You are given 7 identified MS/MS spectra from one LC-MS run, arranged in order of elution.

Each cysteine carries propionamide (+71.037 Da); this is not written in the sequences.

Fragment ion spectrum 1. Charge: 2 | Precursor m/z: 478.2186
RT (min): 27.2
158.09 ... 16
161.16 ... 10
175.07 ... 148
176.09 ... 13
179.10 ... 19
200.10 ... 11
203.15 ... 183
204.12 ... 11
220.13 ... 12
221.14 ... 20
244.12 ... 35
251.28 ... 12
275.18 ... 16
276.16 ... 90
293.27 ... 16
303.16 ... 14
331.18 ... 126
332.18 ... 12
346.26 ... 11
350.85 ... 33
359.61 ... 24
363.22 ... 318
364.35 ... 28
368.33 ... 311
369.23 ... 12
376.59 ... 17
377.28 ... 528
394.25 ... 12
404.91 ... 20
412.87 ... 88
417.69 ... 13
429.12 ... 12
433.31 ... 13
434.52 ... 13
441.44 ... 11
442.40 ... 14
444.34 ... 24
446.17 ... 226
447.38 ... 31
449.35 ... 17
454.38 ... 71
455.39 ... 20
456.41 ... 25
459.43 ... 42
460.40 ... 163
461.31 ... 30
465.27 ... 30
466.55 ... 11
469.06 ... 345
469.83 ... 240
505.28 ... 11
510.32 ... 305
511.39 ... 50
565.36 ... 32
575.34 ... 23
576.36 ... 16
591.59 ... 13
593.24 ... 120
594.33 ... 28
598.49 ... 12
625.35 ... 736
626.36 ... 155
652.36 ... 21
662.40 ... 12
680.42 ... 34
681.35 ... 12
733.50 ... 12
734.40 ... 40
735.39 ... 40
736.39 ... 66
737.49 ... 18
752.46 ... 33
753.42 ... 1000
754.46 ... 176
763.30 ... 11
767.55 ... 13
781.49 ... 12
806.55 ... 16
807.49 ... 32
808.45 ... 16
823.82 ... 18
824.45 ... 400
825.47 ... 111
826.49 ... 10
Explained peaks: y1 or a2 at 175.07; b2 at 203.15; y2 at 276.16; b3 at 331.18; y3 at 363.22; y3 M+1 at 364.35; y6-H2O^2 at 368.33; y6^2 at 377.28; y7^2 at 412.87; b4 at 446.17; prec-H2O^2 at 469.06; y4 at 510.32; y4 M+1 at 511.39; a5 at 565.36; b5-H2O at 575.34; b5 at 593.24; b5 M+1 at 594.33; y5 at 625.35; y5 M+1 at 626.36; a6 at 652.36; b6 at 680.42; b6 M+1 at 681.35; y6-NH3 at 736.39; y6-NH3 M+1 at 737.49; y6 at 753.42; y6 M+1 at 754.46; y7-NH3 at 807.49; y7-NH3 M+1 at 808.45; y7 at 824.45; y7 M+1 at 825.47
Best hit: MAQDFSTR - 99%
Share of listed intensity explained: 80% | Source protein: DNA gyrase subunit A (gyrA, Q18C90) | Residues: 91-98

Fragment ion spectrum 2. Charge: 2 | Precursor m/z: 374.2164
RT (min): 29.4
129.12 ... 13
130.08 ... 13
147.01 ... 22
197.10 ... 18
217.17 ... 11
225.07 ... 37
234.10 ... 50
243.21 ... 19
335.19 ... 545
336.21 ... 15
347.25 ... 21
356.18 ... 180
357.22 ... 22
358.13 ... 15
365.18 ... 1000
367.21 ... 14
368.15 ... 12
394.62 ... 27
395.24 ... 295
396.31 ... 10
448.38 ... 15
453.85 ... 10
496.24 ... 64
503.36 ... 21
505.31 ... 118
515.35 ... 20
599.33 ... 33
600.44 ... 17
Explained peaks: y1 at 147.01; b2-H2O at 225.07; y2 at 234.10; y3 at 335.19; prec-H2O^2 at 365.18; b4-H2O at 395.24; b4-H2O M+1 at 396.31; b5-H2O at 496.24; y5 at 505.31
Best hit: ELGLTSK - 99%
Share of listed intensity explained: 81%

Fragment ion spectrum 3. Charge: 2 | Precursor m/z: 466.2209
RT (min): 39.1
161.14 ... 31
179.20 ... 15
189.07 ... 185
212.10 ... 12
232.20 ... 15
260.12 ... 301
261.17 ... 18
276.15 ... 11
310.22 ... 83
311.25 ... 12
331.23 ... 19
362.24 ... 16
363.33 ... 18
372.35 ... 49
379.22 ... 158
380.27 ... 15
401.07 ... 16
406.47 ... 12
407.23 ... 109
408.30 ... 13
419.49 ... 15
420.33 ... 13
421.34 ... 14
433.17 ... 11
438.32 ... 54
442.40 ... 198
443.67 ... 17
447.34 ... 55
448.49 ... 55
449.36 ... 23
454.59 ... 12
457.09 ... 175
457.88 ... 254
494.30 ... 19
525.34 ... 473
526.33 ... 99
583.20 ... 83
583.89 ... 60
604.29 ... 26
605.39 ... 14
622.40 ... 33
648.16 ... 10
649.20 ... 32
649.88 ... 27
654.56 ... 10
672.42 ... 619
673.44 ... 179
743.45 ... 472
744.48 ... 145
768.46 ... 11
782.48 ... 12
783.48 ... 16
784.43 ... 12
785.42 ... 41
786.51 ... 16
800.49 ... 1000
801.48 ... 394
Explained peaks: a2 at 161.14; b2 at 189.07; b3 at 260.12; y2 at 310.22; y6^2 at 372.35; a4 at 379.22; b4 at 407.23; b4 M+1 at 408.30; y3 at 438.32; prec-H2O^2 at 457.09; y4 at 525.34; y4 M+1 at 526.33; b6-H2O at 604.29; b6 at 622.40; y5 at 672.42; y5 M+1 at 673.44; y6 at 743.45; y6 M+1 at 744.48; b7 at 785.42; b7 M+1 at 786.51; y7 at 800.49; y7 M+1 at 801.48
Best hit: MGAFSQYK - 99%
Share of listed intensity explained: 80% | Source protein: Aldehyde-alcohol dehydrogenase (adhE1, Q184F6) | Residues: 764-771

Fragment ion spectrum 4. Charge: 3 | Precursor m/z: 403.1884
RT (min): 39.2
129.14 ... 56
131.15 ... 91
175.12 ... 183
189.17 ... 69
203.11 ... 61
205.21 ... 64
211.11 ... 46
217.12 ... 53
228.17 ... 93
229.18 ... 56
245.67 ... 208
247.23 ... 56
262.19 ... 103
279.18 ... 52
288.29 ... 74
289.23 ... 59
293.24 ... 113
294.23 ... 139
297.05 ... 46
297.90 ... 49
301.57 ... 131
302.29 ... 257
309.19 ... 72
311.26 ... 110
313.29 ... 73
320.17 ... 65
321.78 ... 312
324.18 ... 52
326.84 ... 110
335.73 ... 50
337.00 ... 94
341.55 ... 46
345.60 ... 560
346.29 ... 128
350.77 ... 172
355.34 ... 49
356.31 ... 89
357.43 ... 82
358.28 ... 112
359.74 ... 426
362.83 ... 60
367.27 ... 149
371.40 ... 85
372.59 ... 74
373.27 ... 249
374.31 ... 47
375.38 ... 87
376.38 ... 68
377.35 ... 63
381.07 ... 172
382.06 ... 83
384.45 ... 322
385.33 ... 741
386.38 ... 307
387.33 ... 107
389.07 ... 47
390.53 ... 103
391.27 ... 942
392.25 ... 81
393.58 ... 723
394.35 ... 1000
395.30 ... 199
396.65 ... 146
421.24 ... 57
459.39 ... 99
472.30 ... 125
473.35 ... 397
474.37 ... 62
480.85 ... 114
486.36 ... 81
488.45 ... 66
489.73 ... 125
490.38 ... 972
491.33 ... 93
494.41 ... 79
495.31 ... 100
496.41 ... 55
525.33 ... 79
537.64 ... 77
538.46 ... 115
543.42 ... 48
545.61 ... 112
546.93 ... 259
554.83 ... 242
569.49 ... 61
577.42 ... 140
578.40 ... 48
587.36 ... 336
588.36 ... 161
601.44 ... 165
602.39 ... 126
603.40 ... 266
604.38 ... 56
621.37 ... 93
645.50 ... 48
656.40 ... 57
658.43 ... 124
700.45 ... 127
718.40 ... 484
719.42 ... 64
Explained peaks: b2 at 228.17; y2 at 262.19; b5^2 at 294.23; y5^2 at 311.26; b6^2 at 359.74; y3-H2O at 373.27; y3 at 391.27; y3 M+1 at 392.25; b4 at 472.30; y4 at 490.38; y4 M+1 at 491.33; y9^2 at 554.83; b5 at 587.36; b5 M+1 at 588.36; y5 at 621.37; b6 at 718.40; b6 M+1 at 719.42
Best hit: VKEDDMVEDK - 99%
Share of listed intensity explained: 29% | Source protein: Pyruvate carboxylase (pycA, Q18CA4) | Residues: 1127-1136

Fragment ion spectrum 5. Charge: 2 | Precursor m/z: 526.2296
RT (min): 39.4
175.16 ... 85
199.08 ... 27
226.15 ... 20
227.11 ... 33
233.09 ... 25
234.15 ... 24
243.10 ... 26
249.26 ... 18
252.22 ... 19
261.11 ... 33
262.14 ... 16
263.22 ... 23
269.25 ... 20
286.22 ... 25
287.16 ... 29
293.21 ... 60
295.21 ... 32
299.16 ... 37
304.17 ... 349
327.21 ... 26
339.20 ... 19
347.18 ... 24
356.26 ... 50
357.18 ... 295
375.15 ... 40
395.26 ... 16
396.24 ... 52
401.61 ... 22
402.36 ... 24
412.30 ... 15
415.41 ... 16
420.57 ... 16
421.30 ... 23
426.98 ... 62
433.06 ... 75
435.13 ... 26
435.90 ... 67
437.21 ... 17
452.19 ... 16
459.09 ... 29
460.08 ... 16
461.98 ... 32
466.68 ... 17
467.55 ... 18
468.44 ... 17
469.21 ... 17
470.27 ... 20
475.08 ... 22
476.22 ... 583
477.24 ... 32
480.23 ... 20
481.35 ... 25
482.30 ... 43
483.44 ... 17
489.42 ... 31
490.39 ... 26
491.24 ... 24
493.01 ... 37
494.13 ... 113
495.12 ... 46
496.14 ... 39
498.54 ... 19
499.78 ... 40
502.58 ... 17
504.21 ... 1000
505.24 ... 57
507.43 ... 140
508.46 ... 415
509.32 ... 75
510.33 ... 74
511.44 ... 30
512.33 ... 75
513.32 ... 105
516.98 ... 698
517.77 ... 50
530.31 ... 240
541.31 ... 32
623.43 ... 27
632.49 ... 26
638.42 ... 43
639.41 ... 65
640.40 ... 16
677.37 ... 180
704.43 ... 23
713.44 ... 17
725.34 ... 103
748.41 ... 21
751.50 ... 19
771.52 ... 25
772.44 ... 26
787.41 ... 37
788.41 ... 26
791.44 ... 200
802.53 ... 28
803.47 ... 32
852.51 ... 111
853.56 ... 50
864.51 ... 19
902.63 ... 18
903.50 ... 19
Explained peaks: y1 at 175.16; a2 at 233.09; b2-H2O at 243.10; b2 at 261.11; y2-H2O at 286.22; y2-NH3 at 287.16; y2 at 304.17; a3 at 347.18; b3-H2O at 357.18; b3 at 375.15; b4-H2O at 504.21; y4-H2O at 512.33; y4-NH3 at 513.32; prec-H2O^2 at 516.98; y4 at 530.31; y5 at 677.37; b6 at 748.41; y6 at 791.44
Best hit: EMNFPEER - 99%
Share of listed intensity explained: 48% | Source protein: Alanine--tRNA ligase (alaS, Q18BE7) | Residues: 141-148

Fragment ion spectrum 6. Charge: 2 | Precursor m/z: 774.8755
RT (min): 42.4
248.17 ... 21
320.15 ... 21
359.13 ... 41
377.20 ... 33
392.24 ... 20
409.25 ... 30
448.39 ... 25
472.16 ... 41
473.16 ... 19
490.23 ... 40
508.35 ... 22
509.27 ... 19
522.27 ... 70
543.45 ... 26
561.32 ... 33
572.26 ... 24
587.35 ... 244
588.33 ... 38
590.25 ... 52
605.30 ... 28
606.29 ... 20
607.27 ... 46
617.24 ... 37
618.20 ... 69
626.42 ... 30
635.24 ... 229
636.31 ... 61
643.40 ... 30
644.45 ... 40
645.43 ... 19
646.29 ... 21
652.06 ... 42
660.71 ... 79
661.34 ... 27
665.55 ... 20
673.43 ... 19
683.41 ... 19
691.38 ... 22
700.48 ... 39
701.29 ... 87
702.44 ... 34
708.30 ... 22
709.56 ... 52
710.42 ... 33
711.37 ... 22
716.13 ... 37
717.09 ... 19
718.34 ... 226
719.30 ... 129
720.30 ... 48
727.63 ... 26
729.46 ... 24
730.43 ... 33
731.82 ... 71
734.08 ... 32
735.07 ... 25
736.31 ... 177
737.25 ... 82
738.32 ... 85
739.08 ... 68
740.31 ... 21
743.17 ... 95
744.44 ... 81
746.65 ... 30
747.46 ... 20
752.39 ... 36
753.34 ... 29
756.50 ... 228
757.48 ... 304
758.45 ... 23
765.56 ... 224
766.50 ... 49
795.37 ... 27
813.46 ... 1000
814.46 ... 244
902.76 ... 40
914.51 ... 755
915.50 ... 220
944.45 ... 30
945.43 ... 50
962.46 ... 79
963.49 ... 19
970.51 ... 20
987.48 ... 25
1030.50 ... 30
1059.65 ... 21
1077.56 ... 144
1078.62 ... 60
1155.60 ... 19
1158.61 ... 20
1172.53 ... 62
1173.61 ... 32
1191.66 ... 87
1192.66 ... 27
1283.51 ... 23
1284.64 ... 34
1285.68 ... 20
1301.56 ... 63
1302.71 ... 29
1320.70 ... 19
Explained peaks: y2 at 248.17; y3 at 377.20; b4 at 472.16; y4 at 490.23; y5 at 587.35; y5 M+1 at 588.33; a5 at 607.27; b5-H2O at 617.24; b5-NH3 at 618.20; b5 at 635.24; b5 M+1 at 636.31; a6 at 708.30; b6-H2O or y12^2 at 718.34; b6 at 736.31; b6 M+1 at 737.25; y7-H2O at 795.37; y7 at 813.46; y7 M+1 at 814.46; y8 at 914.51; y8 M+1 at 915.50; b8-H2O at 944.45; b8-NH3 at 945.43; b8 at 962.46; b8 M+1 at 963.49; y9 at 1077.56; y9 M+1 at 1078.62; b10 at 1172.53; y10 at 1191.66; y10 M+1 at 1192.66; b11-H2O at 1283.51; b11-NH3 at 1284.64; b11-NH3 M+1 at 1285.68; b11 at 1301.56
Best hit: IDENYTPEPIETK - 99%
Share of listed intensity explained: 58% | Source protein: 5-aminoimidazole-4-carboxamide ribonucleotide transformylase (CD630_08410, Q18A34) | Residues: 166-178

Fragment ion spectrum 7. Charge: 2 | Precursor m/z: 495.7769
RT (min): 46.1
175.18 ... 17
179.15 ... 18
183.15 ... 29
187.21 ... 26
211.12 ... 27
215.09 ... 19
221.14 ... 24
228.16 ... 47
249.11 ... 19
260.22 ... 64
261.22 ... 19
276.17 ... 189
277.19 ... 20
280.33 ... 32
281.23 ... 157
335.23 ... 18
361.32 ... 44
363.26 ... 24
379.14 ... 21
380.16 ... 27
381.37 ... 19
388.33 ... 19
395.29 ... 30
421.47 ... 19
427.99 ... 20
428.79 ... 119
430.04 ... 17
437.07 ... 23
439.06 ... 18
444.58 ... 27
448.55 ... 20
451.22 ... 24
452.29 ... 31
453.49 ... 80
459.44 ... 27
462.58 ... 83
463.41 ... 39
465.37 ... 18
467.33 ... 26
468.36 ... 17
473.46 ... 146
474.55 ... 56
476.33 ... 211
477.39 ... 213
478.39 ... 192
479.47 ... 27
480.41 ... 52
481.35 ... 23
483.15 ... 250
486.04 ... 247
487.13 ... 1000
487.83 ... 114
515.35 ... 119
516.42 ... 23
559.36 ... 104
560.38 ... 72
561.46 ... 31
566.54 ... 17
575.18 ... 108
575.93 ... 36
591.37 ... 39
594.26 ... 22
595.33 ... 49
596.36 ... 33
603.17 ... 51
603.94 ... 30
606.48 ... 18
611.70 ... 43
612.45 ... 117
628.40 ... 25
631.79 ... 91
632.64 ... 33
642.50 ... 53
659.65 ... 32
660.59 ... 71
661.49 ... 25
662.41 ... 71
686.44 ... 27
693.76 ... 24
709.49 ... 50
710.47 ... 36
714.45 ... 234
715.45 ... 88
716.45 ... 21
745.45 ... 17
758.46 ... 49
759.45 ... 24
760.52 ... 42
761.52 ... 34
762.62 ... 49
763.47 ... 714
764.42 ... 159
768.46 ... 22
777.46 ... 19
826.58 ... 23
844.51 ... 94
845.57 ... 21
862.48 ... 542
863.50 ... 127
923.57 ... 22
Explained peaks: b2-NH3 at 211.12; b2 at 228.16; y2 at 276.17; y3 at 363.26; y4 at 476.33; prec-H2O^2 at 487.13; b5 at 515.35; b5 M+1 at 516.42; y5 at 591.37; b6 at 628.40; y6 at 662.41; b7 at 715.45; b7 M+1 at 716.45; y7 at 763.47; y7 M+1 at 764.42; b8-H2O at 826.58; b8 at 844.51; y8 at 862.48; y8 M+1 at 863.50
Best hit: KVTADLSEK - 99%
Share of listed intensity explained: 45% | Source protein: Leucine--tRNA ligase (leuS, Q182K8) | Residues: 657-665

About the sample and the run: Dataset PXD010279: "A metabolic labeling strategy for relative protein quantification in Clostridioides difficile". In terms of species, the sample is from Clostridioides difficile 630. Conditions of this sample: strain: 630Δerm; material: cells; extract: cytosolic protein fraction; medium: brain heart infusion (BHI) complex medium; time: late exponential phase; internal standard: 15N-labelled cells grown on 15N-CDCM. Digestion of the proteins employed trypsin. The spectra come from LTQ Orbitrap Velos, and fragmentation was by CID. The fragment scans are low resolution (about ±0.5 m/z).